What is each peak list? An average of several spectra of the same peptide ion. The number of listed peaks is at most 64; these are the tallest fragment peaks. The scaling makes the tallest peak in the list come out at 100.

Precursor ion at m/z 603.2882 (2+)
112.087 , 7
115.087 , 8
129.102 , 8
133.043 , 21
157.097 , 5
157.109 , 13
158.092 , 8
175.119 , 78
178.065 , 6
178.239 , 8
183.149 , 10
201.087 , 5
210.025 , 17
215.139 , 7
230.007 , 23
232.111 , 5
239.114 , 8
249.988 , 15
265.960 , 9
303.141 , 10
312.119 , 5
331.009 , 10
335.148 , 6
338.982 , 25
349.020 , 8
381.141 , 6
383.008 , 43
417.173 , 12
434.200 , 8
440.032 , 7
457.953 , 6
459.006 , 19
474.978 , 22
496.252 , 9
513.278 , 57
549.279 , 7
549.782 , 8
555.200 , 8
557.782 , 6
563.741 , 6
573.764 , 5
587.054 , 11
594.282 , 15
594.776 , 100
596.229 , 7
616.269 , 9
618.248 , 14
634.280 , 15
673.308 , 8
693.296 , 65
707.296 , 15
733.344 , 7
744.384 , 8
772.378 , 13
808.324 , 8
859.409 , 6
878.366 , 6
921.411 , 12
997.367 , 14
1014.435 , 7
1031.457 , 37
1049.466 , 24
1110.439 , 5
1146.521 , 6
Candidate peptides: {"RQLDC(+57.02)VSGDR": "99%"}
Modified residues: carbamidomethylation on C5 | Calculated monoisotopic mass: 1204.5619 Da | Bond coverage: 8 of 9 | Order not shown by the fragments: G8-D9
Marked peaks: imm(R-NH3) at 112.09 | imm(C(cam)) at 133.04 | y1-H2O at 157.11 | y1-NH3 at 158.09 | y1 at 175.12 | y4-NH3 at 417.17 | y4 at 434.20 | b4-NH3 at 496.25 | b4 at 513.28 | prec-H2O(2+) at 594.28 | prec-NH3(2+) at 594.78 | b5 at 673.31 | y6 at 693.30 | a6 at 744.38 | b6 at 772.38 | y7 at 808.32 | b7 at 859.41 | y8 at 921.41 | b9-NH3 at 1014.44 | b9 at 1031.46 | y9 at 1049.47

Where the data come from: This sample is of Homo sapiens origin. Fragmentation = HCD.